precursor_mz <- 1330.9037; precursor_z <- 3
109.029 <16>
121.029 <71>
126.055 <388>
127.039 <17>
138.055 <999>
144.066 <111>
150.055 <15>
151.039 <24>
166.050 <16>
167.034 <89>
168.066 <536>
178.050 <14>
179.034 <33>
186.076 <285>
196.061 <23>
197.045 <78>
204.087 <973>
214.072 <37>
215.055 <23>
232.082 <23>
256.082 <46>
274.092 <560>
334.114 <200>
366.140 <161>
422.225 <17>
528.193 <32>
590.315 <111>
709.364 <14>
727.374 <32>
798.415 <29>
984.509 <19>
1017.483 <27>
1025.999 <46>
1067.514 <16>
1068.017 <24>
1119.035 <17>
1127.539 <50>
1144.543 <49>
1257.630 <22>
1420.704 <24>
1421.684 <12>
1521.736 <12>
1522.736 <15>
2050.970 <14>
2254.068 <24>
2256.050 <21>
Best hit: SSLNQTYIC[+57.0215]SVAHPASSTK carrying about 1940 Da of N-glycan of unsettled composition
Certainty: fairly high
Explained peaks: {"138.055": "ox HexNAc fragment", "204.087": "ox HexNAc", "168.066": "ox HexNAc-2H2O", "186.076": "ox HexNAc-H2O", "366.140": "ox HexHexNAc", "590.315": "y6", "144.066": "ox HexNAc fragment", "1127.539": "Y1^2", "1144.543": "y11", "1025.999": "Y0^2", "528.193": "ox Hex2HexNAc", "727.374": "y7", "798.415": "y8", "2254.068": "Y1", "1257.630": "y12", "984.509": "y10", "422.225": "y4", "1522.736": "y14 iso1", "709.364": "y7-18", "1521.736": "y14"}

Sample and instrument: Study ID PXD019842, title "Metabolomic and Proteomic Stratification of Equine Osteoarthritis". Source species: Equus caballus. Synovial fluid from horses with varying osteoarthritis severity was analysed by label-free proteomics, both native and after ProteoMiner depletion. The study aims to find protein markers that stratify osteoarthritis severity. Sample details: material: synovial fluid; extract: native (no depletion). For digestion, trypsin was used. What were the spectra measured on? Q Exactive.